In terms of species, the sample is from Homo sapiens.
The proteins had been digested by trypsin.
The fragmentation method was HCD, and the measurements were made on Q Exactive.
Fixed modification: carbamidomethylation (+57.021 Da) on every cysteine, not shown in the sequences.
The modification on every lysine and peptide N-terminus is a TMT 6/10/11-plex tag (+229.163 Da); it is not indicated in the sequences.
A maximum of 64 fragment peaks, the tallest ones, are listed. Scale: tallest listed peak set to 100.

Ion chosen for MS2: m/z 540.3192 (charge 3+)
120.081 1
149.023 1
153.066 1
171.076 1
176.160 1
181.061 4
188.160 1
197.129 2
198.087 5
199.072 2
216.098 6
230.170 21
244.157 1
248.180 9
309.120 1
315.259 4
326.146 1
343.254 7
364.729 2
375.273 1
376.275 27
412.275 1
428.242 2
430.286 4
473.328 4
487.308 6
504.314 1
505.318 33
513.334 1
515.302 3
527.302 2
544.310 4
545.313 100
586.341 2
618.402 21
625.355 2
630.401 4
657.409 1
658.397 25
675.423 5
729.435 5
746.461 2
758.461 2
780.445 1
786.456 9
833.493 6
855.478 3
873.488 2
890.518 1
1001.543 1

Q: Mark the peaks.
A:
| m/z | ion |
|---|---|
| 376.28 | y1 |
| 505.32 | y2 |
| 618.40 | y3 |
| 746.46 | y4 |
| 833.49 | y5 |
| 343.25 | b1 |
| 430.29 | b2 |
| 545.31 | b3 |
| 658.40 | b4 |
| 786.46 | b5 |
| 873.49 | b6 |
| 1001.54 | b7 |
| 487.31 | y2-H2O |
| 244.16 | y2-H2O++ |
| 729.44 | y4-NH3 |
| 364.73 | y4-H2O++ |
| 412.28 | b2-H2O |
| 527.30 | b3-H2O |
| 855.48 | b6-H2O |
| 315.26 | a1 |
| 630.40 | a4 |
| 758.46 | a5 |
| 198.09 | int QS-H2O |
| 216.10 | int QS |
| 230.17 | intact tag |

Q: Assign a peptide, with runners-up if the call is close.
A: {"ISDIQSQLEK": "99%"}

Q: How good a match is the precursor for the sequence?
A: m/z (calc) = 540.3187; error = +0.9 ppm.